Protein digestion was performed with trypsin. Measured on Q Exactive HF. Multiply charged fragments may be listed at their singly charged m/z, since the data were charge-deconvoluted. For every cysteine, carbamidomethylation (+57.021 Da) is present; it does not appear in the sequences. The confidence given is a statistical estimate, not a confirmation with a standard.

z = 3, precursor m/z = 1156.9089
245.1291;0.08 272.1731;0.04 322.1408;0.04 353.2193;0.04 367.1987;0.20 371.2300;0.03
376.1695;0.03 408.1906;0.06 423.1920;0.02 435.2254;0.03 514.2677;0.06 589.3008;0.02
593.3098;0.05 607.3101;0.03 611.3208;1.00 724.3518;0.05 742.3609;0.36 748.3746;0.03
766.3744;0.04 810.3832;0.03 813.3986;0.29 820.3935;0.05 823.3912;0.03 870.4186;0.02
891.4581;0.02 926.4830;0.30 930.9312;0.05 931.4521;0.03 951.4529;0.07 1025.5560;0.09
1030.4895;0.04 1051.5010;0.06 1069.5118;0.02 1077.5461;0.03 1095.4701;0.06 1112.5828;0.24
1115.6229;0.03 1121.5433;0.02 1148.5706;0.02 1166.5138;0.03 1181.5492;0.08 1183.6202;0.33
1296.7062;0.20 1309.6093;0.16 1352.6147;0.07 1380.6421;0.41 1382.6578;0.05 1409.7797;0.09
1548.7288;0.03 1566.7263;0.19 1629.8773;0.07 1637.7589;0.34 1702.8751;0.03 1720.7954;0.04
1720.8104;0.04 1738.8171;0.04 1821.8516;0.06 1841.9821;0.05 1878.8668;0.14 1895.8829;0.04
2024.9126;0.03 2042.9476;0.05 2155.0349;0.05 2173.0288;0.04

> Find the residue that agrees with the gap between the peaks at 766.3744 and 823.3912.
Spacing 57.0168 -> glycine (G), residue mass 57.0215.

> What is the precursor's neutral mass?
Multiplying (m/z − 1.00728) by 3 gives a neutral mass of 3467.705 Da.

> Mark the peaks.
245.13 PF internal
322.14 TGY internal
367.20 y3
371.23 IASV internal
376.17 MPF internal
408.19 PFY internal
423.19 TTGY internal
435.23 TGYL internal
514.27 y4
611.32 y5
742.36 y6
766.37 b7
810.38 b15-H2O 2+
813.40 y7
823.39 b8
926.48 y8
951.45 b9
1025.56 y9
1112.58 y10
1181.55 b11
1183.62 y11
1296.71 y12
1309.61 b12
1380.64 b13
1409.78 y13
1566.73 b14
1629.88 y15
1637.76 b15
1720.80 b16-H2O
1738.82 b16
1821.85 b17-H2O
1878.87 b18-H2O
2173.03 b20

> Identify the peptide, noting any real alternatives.
TIADDLHGQTEQAWATTGYLIASVLAMPFYGK
Confidence in the match: 99%
Also possible: none in contention

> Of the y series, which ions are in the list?
y3, y4, y5, y6, y7, y8, y9, y10, y11, y12, y13 and y15.